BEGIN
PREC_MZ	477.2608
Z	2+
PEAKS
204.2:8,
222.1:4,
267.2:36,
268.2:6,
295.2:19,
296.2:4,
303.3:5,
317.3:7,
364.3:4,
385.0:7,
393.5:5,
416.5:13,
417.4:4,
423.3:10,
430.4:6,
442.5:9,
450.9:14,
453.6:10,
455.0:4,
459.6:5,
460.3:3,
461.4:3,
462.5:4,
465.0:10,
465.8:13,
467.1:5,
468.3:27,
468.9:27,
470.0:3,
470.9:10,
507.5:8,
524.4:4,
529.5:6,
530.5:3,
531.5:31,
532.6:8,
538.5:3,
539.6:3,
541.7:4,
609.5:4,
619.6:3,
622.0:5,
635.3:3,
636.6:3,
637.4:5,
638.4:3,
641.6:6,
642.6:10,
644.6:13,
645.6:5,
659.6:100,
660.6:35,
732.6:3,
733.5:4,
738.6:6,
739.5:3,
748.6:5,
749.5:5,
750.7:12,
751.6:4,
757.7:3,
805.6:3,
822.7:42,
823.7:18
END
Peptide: MYQTLLGK, 0.99
Mods: none | Precursor mass error: +1.9 ppm | Share of listed intensity explained: 60% | Bonds covered: 6 of 7 | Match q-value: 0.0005 | Residues whose order the peaks leave open: G7-K8
Annotation: 659.6 y6, 822.7 y7, 267.2 a2, 660.6 y6 13C, 531.5 y5, 468.3 parent-H2O++, 295.2 b2, 823.7 y7 13C, 750.7 b6, 642.6 y6-NH3, 423.3 b3, 532.6 y5 13C, 204.2 y2, 317.3 y3, 641.6 y6-H2O, 430.4 y4, 637.4 b5, 751.6 b6 13C, 733.5 b6-NH3, 524.4 b4, 732.6 b6-H2O, 805.6 y7-NH3

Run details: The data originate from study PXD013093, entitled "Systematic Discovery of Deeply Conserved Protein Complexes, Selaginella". The sample was prepared from Selaginella moellendorffii. Experimental condition: run type: fraction series; material: green tissue; extract: native protein extract, size exclusion chromatography; fraction: SEC fraction 23. Enzyme: trypsin. Acquisition was done on Orbitrap Fusion Lumos. The fragment scans are low resolution (about ±0.5 m/z).